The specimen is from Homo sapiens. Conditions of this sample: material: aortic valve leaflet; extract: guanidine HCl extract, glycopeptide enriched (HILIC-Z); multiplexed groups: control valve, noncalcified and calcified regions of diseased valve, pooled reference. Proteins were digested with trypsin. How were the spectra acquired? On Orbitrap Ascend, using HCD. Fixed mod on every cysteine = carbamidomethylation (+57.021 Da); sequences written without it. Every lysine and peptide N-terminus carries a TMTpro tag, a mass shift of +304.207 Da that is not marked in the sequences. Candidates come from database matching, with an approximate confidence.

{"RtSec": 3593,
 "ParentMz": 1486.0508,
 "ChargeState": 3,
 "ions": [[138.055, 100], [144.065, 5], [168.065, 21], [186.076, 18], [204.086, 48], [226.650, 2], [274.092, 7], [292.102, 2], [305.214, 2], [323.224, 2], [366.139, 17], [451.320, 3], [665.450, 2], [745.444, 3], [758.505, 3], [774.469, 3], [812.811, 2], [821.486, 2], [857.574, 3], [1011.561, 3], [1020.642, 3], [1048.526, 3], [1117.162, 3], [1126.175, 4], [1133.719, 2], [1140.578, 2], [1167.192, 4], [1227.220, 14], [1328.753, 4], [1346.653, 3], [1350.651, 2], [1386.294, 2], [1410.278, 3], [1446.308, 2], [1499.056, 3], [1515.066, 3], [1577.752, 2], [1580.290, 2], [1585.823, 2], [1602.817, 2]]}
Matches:
1) LLQVVYLHSNN[Glycan:HexNAc4Hex5NeuAc2]ITK at M+1 (90%)
Formula: C175[13C]14H310N28[15N]4O88
Matched intensity: 81%
Bonds covered: 6 of 13
Identified fragments:
138.06,HexNAc fragment oxonium
144.07,HexNAc fragment oxonium
168.07,HexNAc-2H2O oxonium
186.08,HexNAc-H2O oxonium
204.09,HexNAc oxonium
274.09,NeuAc-H2O oxonium
292.10,NeuAc oxonium
305.21,cleaved tag
366.14,HexHexNAc oxonium
451.32,y1
665.45,y3
758.51,b4
857.57,b5
1020.64,b6
1133.72,b7
1227.22,Y1²⁺
1328.75,Y2²⁺